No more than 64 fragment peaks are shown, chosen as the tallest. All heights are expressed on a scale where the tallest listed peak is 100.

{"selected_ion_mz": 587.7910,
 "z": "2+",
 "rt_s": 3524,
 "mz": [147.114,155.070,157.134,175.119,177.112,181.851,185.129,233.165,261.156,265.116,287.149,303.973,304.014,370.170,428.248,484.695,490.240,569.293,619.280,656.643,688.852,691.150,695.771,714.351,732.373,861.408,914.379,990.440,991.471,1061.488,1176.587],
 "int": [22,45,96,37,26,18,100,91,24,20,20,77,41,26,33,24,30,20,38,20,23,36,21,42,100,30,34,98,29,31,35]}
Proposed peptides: {"LAEELEWER": "confident"}
PTMs: none
Formula: C52H79N13O18
Bond coverage: 7 of 8
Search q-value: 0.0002
Measured neutral mass: 1173.567 Da
Residues whose order the peaks leave open: W7-E8
Peak assignments: a2 (157.134); y1 (175.119); b2 (185.129); y3 (490.240); y4 (619.280); y5-H2O (714.351); y5 (732.373); y6 (861.408); y7 (990.440); y8 (1061.488)

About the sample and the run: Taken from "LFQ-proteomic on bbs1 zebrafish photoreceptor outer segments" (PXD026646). The specimen is from Danio rerio. Outer segments isolated from dissected retinae, sucrose gradient enrichment, iST kit digestion (trypsin), iRT spike-in; nanoLC C18 (M-Class) on Q Exactive HF-X, DDA top20 HCD, label-free quantification. The sample: material: photoreceptor outer segments (retina); genotype: bbs1 knockout; time: adult, 5 months; extract: sucrose gradient enriched outer segments. Proteolytic enzyme: trypsin. Tandem mass spectra were obtained by HCD.